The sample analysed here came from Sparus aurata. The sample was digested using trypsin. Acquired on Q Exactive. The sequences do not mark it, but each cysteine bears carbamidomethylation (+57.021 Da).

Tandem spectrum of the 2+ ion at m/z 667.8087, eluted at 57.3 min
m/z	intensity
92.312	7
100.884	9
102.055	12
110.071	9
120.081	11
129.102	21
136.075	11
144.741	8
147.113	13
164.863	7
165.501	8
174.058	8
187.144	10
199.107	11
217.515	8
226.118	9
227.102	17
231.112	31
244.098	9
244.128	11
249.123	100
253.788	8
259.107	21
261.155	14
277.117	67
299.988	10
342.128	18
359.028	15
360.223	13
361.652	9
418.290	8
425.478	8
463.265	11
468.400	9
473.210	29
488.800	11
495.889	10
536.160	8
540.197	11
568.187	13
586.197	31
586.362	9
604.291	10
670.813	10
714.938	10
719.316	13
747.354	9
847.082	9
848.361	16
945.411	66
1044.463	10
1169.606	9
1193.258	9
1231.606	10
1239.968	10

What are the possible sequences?
EFLPEDEDVNK
Reliability: 0.99

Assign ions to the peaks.
102.055 [a1] | 120.081 [immonium F] | 129.102 [y1-H2O] | 147.113 [y1] | 199.107 [int PE-CO] | 227.102 [int PE] | 244.128 [y2-NH3] | 249.123 [a2] | 259.107 [b2-H2O] | 261.155 [y2] | 277.117 [b2] | 342.128 [int PED] | 360.223 [y3] | 473.210 [y8(2+)] | 586.197 [int PEDED] | 604.291 [y5] | 719.316 [y6] | 848.361 [y7] | 945.411 [y8]

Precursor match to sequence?
m/z (calc) = 667.8092; error = -0.7 ppm.

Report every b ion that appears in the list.
b2.

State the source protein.
Eukaryotic translation initiation factor 4 gamma 1 (EIF4G1, A0A671XZG8), residues 1551 to 1561.